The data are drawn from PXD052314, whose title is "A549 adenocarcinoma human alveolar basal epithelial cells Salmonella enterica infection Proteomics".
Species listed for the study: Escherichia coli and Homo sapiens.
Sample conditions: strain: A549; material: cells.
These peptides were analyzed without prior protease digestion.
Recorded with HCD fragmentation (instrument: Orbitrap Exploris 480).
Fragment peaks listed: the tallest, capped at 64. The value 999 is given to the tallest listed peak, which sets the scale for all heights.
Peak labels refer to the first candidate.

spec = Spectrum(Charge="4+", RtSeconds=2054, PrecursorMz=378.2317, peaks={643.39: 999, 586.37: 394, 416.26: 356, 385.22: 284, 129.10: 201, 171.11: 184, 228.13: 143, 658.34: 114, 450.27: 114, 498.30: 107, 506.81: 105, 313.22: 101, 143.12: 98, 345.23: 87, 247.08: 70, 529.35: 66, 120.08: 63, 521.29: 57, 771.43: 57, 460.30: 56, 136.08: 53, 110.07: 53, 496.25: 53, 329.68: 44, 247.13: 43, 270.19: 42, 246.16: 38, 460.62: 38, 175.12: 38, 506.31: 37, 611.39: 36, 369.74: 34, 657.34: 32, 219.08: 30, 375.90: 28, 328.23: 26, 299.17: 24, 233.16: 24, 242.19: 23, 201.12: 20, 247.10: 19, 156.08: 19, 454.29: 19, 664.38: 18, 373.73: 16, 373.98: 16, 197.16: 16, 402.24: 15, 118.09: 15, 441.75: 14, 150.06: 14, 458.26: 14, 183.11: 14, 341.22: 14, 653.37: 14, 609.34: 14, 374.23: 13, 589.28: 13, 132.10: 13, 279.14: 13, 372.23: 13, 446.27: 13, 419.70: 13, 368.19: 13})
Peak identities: 150.06 y1 +M | 521.29 y4 +SRK | 658.34 y5 +H | 329.68 y5^2+ | 771.43 y6 +I | 450.27 y7^2+ +K | 506.81 y8^2+ +L | 375.90 y9^3+ +I | 270.19 b2 +RL | 385.22 b3 +D | 498.30 b4 +I | 611.39 b5 +L | 454.29 b11^3+ | 441.75 y7-17^2+ | 368.19 b3-17 | 373.73 precursor-18^4+ | 373.98 precursor-17^4+ | 372.23 internal SRK | 110.07 imm(H) | 374.23 precursor-17^4+ iso1
Top candidate: RLDILKIHSRKM
Conf.: very strong, 99%
Chemical formula: C66H120N22O16S
Theoretical neutral mass: 1508.8973 Da
Precursor mass error: +0.2 ppm
Share of listed intensity explained: 25%
Protein match: 26S proteasome regulatory subunit 8 (PSMC5, P62195)
Location: 325-336
Protein's organism: Homo sapiens
Observed mass: 1508.898 Da
Residues whose order the peaks leave open: R1-L2, S9-K11